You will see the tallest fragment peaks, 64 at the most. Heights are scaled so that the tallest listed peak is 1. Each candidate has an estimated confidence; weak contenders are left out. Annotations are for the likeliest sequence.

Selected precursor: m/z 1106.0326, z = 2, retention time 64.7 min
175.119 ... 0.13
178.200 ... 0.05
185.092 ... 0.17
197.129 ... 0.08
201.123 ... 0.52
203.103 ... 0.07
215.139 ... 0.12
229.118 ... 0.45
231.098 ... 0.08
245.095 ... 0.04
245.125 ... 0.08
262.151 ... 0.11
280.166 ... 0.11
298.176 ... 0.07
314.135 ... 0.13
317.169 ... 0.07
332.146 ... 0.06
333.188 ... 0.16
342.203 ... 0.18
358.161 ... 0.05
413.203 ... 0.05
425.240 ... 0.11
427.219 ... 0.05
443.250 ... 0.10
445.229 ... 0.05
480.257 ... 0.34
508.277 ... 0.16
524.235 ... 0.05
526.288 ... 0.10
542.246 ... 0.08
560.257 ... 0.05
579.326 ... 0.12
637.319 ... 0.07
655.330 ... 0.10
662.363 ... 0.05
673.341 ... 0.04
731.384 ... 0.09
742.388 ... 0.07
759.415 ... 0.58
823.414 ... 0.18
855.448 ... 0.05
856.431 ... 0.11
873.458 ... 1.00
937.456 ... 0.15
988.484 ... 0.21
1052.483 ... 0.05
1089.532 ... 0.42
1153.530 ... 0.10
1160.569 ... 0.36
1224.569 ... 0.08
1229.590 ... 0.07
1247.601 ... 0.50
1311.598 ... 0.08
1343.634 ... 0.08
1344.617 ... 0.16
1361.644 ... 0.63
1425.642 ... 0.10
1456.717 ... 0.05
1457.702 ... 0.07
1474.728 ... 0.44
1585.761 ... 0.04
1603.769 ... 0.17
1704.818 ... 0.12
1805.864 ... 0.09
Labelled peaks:
175.119,y1
262.151,y2
333.188,y3
480.257,y4
579.326,y5
823.414,y7
937.456,y8
1052.483,y9
1153.530,y10
1224.569,y11
1311.598,y12
1425.642,y13
229.118,b2
342.203,b3
443.250,b4
673.341,b6
245.125,y2-NH3
662.363,y6-CH4SO
759.415,y7-CH4SO
873.458,y8-CH4SO
988.484,y9-CH4SO
1089.532,y10-CH4SO
1160.569,y11-CH4SO
1247.601,y12-CH4SO
1361.644,y13-CH4SO
1474.728,y14-CH4SO
1603.769,y15-CH4SO
1704.818,y16-CH4SO
1805.864,y17-CH4SO
425.240,b4-H2O
526.288,b5-H2O
655.330,b6-H2O
201.123,a2
314.135,internal TTE-H2O
332.146,internal TTE
445.229,internal ITTE
Peptide candidates:
  DIITTELNSATDNPM[Oxidation]VFASR, 95%
Calculated mass: 2210.0525 Da
Explained intensity: 79%
Backbone bonds with an ion: 16 of 19
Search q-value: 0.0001
Taxon: Mus musculus
Observed mass: 2210.051 Da
Residues the ladder does not order: D1-I2, T5-E6, P14-M15

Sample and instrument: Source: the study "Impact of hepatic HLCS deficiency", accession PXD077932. The sample was taken from Mus musculus. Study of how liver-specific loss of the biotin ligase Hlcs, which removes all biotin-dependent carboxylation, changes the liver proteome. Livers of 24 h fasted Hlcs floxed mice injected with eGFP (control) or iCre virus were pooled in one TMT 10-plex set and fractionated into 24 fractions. Experimental condition: run type: fraction series; material: liver; genotype: Hlcs floxed; time: 24 h fasted; tmt mix: eGFP-injected control and iCre-injected Hlcs liver knockout; fraction: 9. Protease for the digest: trypsin. How were the spectra acquired? On Orbitrap Fusion Lumos, using HCD.